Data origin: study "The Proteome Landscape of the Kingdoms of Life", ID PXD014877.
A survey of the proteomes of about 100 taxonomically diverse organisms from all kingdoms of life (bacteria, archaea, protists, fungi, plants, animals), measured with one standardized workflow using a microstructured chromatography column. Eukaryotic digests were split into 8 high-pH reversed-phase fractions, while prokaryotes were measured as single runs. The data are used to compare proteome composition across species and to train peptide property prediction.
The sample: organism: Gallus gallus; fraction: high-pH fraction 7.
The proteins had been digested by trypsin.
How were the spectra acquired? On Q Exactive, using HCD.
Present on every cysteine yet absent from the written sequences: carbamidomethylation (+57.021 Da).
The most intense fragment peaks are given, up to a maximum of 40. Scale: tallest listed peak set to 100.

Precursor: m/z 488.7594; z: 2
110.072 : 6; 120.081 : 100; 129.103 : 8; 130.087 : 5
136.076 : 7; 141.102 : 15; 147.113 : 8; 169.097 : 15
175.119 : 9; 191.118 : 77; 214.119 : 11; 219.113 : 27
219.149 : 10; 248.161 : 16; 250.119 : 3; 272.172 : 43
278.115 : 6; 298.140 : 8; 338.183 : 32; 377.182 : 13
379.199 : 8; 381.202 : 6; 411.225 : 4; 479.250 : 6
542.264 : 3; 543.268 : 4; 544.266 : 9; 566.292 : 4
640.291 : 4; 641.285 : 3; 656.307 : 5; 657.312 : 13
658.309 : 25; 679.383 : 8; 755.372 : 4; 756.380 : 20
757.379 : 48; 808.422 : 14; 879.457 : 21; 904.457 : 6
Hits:
- PAELIDYR - 0.99
Modifications: none
Error: +1.7 ppm
Share of listed intensity explained: 22%
Observed mass: 975.504 Da
Stretches of unproven order: I5-D6
Annotated peaks:
- y1, 175.119
- y2, 338.183
- y4, 566.292
- y5, 679.383
- y6, 808.422
- y7, 879.457
- b2, 169.097
- b3, 298.140
- b4, 411.225
- a2, 141.102
- imm(Y), 136.076